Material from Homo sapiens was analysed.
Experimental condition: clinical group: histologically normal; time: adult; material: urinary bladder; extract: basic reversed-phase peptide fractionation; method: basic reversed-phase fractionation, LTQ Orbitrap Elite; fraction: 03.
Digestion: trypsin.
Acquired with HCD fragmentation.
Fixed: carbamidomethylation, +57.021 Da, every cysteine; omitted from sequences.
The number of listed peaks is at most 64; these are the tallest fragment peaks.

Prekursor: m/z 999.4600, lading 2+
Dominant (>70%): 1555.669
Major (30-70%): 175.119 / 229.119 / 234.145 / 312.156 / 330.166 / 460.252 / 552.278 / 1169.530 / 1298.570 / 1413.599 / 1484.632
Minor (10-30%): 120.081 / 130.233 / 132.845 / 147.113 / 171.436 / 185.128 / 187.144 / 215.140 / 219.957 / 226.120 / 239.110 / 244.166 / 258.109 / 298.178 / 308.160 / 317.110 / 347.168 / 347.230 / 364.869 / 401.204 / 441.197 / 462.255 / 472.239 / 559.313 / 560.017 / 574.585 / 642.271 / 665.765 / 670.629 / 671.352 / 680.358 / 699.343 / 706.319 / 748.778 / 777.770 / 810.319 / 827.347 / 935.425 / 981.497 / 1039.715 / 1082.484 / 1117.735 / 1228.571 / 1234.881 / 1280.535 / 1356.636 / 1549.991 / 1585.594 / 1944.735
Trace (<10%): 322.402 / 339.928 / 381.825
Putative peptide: IDTIAADESFTQMDLGDR
Est. probability: 0.99
Modified residues: none
Molecular formula: C83H132N22O33S
Bonds covered: 12 of 17
Residues whose order the peaks leave open: I1-D2, S9-F10, T11-Q12, M13-D14, G16-D17
Labelled peaks:
immonium F: 120.081
y1: 175.119
internal IA: 185.128
internal TI-CO: 187.144
internal TI: 215.140
b2: 229.119
internal AAD: 258.109
b3-H2O: 312.156
b3: 330.166
y3: 347.168
internal DTIA: 401.204
y4: 460.252
y6: 706.319
y8: 935.425
y10: 1169.530
y11: 1298.570
y12: 1413.599
y13: 1484.632
y14: 1555.669